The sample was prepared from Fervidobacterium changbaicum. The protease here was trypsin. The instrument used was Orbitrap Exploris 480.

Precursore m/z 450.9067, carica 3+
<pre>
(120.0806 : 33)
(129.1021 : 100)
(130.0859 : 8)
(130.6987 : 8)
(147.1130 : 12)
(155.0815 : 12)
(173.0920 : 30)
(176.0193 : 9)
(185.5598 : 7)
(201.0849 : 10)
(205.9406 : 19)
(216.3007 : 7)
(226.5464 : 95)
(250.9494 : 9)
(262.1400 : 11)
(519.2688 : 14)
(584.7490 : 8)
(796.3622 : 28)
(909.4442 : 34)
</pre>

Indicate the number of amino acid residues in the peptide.
A total of 12 residues.

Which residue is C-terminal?
Lysine, K.

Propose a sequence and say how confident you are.
AELKLGGFSWDK
Estimated probability: 99%

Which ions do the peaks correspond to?
mz,ion
147.1130,y1
262.1400,y2
796.3622,y7
909.4442,y8
519.2688,y9^2
201.0849,b2
129.1021,y1-H2O
130.0859,y1-NH3
173.0920,a2
120.0806,imm. F